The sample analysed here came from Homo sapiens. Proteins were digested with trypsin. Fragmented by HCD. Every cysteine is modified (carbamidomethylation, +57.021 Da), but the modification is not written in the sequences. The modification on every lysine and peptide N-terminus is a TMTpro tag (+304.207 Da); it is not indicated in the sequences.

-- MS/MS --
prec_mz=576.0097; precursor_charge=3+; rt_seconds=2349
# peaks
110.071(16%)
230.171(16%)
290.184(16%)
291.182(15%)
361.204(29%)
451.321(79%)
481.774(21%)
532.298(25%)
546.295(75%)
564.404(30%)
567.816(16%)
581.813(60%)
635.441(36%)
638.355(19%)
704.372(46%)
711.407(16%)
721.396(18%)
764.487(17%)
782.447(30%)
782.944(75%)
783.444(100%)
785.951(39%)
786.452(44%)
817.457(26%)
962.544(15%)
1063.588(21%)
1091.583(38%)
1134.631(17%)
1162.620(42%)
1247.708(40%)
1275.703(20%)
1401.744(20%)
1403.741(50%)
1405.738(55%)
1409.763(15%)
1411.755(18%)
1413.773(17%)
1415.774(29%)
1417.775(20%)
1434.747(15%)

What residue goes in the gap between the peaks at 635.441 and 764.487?
The two peaks differ by 129.046; this matches glutamate (E), residue mass 129.043.

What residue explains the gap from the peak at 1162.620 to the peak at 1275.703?
Taking the difference yields 113.083, in agreement with leucine or isoleucine (L/I), residue mass 113.084.

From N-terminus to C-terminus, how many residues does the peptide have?
Peptide length = 9 residues.

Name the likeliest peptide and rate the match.
RMEIQEAIK
Certainty: very high, 99%

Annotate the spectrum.
| m/z | ion |
|---|---|
| 361.204 | b3++ |
| 451.321 | y1+ |
| 481.774 | b5++ |
| 546.295 | b6++ |
| 564.404 | y2+ |
| 581.813 | b7++ |
| 635.441 | y3+ |
| 638.355 | b8++ |
| 704.372 | b3-NH3+ |
| 721.396 | b3+ |
| 764.487 | y4+ |
| 817.457 | b4-NH3+ |
| 962.544 | b5+ |
| 1063.588 | a6+ |
| 1091.583 | b6+ |
| 1134.631 | a7+ |
| 1162.620 | b7+ |
| 1247.708 | y8-H2O+ |
| 1275.703 | b8+ |